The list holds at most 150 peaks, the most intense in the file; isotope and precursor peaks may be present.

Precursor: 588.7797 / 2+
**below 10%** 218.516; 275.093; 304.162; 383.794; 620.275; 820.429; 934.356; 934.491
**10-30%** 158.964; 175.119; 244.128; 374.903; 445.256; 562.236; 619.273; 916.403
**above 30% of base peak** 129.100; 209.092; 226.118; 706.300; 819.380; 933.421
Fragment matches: y6 = 706.300, y8 = 933.421, y7 = 819.380, b2-H2O = 226.118, b2 = 244.128, y5 = 619.273, y1 = 175.119, y8-NH3 = 916.403, y4 = 562.236, y2 = 304.162, y5 iso1 = 620.275
Matches:
1) DKNLSGEEER 99%
Modified residues: none
Formula: C46H77N15O21
Bonds covered: 7 of 9
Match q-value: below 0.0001
From protein: Ribonuclease Y (rny, A0A0B7GVG2)
Position in protein: 121-130
Order taken from the database: D1-K2

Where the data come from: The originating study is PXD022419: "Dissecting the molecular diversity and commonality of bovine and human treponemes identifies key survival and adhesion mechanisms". Experimental condition: material: cell pellet. Protease: trypsin. Data were collected on Q Exactive.